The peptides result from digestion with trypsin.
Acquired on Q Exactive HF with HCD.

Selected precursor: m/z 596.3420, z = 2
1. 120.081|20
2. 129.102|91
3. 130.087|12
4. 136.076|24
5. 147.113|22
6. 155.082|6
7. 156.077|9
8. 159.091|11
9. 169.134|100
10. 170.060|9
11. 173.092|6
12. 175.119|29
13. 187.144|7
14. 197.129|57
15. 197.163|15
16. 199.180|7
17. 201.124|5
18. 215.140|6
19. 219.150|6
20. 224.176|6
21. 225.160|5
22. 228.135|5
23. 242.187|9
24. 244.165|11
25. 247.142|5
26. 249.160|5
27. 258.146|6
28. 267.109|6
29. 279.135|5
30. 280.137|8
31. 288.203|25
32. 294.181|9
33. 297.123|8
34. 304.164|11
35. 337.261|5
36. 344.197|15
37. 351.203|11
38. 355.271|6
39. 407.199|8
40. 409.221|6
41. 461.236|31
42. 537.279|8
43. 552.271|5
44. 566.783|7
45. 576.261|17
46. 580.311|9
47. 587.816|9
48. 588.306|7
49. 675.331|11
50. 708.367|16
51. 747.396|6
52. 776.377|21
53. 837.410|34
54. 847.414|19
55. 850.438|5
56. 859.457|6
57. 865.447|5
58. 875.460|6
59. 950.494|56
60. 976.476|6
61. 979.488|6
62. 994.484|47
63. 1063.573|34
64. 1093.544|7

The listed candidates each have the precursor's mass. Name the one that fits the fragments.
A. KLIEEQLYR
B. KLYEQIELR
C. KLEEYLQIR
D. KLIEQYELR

Selected: D, KLIEQYELR. Counting the matched b and y ions gives 7 for A, 5 for B, 5 for C and 9 for D.

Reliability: 0.99
Peak assignments:
Imm-Y	136.076
y1	175.119
b2-H2O	224.176
b2-NH3	225.160
b2	242.187
y2	288.203
b3-H2O	337.261
b3	355.271
y4	580.311
y5	708.367
y6	837.410
y7	950.494
y8	1063.573